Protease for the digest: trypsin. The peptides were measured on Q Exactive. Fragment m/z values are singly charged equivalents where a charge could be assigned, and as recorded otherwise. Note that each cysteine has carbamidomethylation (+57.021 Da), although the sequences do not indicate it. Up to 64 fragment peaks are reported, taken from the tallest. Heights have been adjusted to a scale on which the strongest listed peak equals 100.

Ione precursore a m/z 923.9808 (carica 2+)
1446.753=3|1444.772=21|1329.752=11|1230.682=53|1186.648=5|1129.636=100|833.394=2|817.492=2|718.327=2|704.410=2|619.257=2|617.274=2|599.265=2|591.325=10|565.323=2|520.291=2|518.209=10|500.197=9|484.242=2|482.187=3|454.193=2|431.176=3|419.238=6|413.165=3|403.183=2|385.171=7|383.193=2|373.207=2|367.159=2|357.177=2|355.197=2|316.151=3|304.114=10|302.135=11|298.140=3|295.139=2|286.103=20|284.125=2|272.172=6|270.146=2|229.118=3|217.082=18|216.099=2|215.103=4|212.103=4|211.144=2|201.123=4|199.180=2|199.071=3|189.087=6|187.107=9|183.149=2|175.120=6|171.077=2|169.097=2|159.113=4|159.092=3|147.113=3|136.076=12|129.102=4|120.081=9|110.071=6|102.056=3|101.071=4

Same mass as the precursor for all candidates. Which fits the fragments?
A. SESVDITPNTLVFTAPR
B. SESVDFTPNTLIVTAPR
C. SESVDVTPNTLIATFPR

Answer: C (SESVDVTPNTLIATFPR). Matching b and y ions: 9 for A, 8 for B and 18 for C.

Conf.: 99%
Matched peaks: imm(E) 102.056, imm(F) 120.081, int(SV-CO) 159.113, int(SV-H2O) 169.097, y1 175.120, int(SV) 187.107, a2 189.087, b2-H2O 199.071, int(VT) 201.123, int(PN) 212.103, int(VD) 215.103, int(NT) 216.099, b2 217.082, y2 272.172, int(SVD-H2O) 284.125, b3-H2O 286.103, int(ESV-H2O) 298.140, int(SVD) 302.135, b3 304.114, int(ESV) 316.151, b4-H2O 385.171, b4 403.183, y3 419.238, int(ESVD) 431.176, b5-H2O 500.197, b5 518.209, y4 520.291, y10(2+) 565.323, y5 591.325, b6-H2O 599.265, b6 617.274, y6 704.410, b7 718.327, y7 817.492, y10 1129.636, y11 1230.682, y12 1329.752, y13 1444.772